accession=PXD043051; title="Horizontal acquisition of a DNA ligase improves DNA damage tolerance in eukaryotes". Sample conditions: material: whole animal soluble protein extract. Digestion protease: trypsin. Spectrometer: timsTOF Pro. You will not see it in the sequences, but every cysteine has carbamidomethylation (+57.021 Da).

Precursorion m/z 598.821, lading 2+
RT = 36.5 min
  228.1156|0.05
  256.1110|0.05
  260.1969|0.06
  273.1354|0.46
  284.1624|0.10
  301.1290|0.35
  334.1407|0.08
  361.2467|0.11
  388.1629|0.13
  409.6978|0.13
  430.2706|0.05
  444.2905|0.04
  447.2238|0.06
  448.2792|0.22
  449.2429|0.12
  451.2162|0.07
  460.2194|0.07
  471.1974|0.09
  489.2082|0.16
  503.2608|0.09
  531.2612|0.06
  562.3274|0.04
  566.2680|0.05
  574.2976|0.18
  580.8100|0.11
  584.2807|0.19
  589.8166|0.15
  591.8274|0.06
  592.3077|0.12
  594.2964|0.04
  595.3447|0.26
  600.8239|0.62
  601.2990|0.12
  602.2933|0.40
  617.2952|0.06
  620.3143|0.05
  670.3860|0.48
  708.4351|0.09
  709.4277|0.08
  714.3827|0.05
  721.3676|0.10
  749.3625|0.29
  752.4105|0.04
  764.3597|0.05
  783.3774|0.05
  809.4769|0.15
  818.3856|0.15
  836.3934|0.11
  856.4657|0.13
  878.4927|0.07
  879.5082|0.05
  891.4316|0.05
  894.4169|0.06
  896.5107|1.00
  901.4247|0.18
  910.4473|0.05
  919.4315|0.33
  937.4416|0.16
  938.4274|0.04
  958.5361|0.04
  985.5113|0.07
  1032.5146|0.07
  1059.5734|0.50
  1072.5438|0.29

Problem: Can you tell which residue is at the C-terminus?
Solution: The residue is lysine (K).

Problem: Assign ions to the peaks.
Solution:
260.1969,y2
361.2467,y3
448.2792,y4
595.3447,y5
708.4351,y6
809.4769,y7
896.5107,y8
1059.5734,y9
301.1290,b2
388.1629,b3
489.2082,b4
602.2933,b5
749.3625,b6
836.3934,b7
937.4416,b8
430.2706,y4-H2O
878.4927,y8-H2O
471.1974,b4-H2O
584.2807,b5-H2O
818.3856,b7-H2O
409.6978,b7-H2O²⁺
919.4315,b8-H2O
460.2194,b8-H2O²⁺
1032.5146,b9-H2O
273.1354,a2
574.2976,a5
721.3676,a6
589.8166,precursor-H2O²⁺
449.2429,int. STLF

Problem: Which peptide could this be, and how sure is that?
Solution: HYSTLFSTIK
Est. probability: 99%
Lower-ranked matches: none close